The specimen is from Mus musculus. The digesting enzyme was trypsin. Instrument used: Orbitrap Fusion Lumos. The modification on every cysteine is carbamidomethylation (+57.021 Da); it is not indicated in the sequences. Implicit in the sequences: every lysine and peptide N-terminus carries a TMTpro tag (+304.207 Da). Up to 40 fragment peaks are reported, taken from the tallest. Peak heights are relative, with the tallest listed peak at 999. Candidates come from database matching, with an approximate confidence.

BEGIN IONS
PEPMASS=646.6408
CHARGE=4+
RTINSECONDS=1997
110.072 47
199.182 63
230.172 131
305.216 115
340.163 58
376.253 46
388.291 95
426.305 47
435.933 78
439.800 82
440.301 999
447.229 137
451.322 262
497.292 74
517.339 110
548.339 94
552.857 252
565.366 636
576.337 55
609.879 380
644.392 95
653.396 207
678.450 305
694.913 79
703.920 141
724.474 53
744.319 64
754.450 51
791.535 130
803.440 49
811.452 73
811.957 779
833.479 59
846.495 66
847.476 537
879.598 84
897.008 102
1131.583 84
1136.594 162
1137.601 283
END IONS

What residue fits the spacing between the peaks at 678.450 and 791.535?
Spacing 113.085 -> leucine or isoleucine (L/I), residue mass 113.084.

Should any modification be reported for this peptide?
No modification to report.

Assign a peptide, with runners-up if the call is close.
AAKPGANSTTDAVLLNK
How sure: confident, 99%

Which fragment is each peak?
305.216 (cleaved tag); 340.163 (int. PGAN); 376.253 (b1); 440.301 (b3^2+); 451.322 (y1); 517.339 (b5^2+); 548.339 (y2-17); 552.857 (b6^2+); 565.366 (y2); 609.879 (b7^2+); 644.392 (b8-18^2+); 653.396 (b8^2+); 678.450 (y3); 694.913 (b9-18^2+); 703.920 (b9^2+); 754.450 (b10^2+); 791.535 (y4); 803.440 (b11-17^2+); 811.957 (b11^2+); 847.476 (b12^2+); 879.598 (b3); 897.008 (b13^2+)

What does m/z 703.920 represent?
Ion: b9^2+. m/z: 703.920. Corresponds to the first 9 residues (AAKPGANST), charge 2+.